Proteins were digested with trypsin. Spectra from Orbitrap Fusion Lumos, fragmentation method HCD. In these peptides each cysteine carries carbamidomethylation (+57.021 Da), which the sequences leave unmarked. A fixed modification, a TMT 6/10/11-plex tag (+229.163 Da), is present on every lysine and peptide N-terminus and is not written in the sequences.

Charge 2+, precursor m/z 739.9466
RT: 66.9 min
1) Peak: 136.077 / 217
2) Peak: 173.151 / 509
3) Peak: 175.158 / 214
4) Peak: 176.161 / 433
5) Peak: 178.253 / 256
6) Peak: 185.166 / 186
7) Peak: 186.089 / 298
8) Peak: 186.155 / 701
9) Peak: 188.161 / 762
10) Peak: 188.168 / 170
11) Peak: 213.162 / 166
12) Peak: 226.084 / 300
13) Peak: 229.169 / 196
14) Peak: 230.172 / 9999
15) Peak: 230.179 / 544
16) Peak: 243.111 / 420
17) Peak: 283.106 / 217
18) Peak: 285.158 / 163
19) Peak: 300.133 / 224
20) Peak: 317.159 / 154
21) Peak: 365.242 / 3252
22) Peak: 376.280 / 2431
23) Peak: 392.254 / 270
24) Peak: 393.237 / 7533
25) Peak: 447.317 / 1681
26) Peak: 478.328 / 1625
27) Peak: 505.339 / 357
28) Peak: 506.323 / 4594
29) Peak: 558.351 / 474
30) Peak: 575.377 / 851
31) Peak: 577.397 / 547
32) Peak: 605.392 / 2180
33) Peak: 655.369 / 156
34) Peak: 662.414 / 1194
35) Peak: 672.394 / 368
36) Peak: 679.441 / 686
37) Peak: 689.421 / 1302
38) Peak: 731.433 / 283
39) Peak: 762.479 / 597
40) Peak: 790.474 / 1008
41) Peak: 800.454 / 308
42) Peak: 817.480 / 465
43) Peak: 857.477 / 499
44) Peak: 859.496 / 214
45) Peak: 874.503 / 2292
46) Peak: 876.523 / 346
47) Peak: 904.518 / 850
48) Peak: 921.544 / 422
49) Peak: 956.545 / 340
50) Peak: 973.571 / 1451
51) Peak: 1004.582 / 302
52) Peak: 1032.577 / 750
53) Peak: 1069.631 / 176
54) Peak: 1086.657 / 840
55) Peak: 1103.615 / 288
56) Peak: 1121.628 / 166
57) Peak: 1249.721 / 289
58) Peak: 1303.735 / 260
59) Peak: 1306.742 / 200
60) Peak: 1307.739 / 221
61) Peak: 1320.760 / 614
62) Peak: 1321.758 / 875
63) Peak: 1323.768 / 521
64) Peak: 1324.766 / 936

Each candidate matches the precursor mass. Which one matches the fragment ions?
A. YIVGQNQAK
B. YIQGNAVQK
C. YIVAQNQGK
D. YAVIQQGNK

YIVGQNQAK (A). For the b and y ions, the match counts are 16 for A, 6 for B, 8 for C and 4 for D.

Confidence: 99%
Fragment assignments: 376.280 (y(1)); 447.317 (y(2)); 575.377 (y(3)); 689.421 (y(4)); 817.480 (y(5)); 874.503 (y(6)); 973.571 (y(7)); 1086.657 (y(8)); 393.237 (b(1)); 506.323 (b(2)); 605.392 (b(3)); 662.414 (b(4)); 790.474 (b(5)); 904.518 (b(6)); 1032.577 (b(7)); 1103.615 (b(8)); 558.351 (y(3)-NH3); 672.394 (y(4)-NH3); 800.454 (y(5)-NH3); 857.477 (y(6)-NH3); 956.545 (y(7)-NH3); 1069.631 (y(8)-NH3); 365.242 (a(1)); 478.328 (a(2)); 577.397 (a(3)); 762.479 (a(5)); 876.523 (a(6)); 1004.582 (a(7)); 731.433 (p-NH3 2+); 185.166 (internal-IV-CO); 186.089 (internal-GQ); 213.162 (internal-IV); 243.111 (internal-QN); 285.158 (internal-VGQ); 300.133 (internal-GQN); 136.077 (imm(Y)); 230.172 (cleaved tag)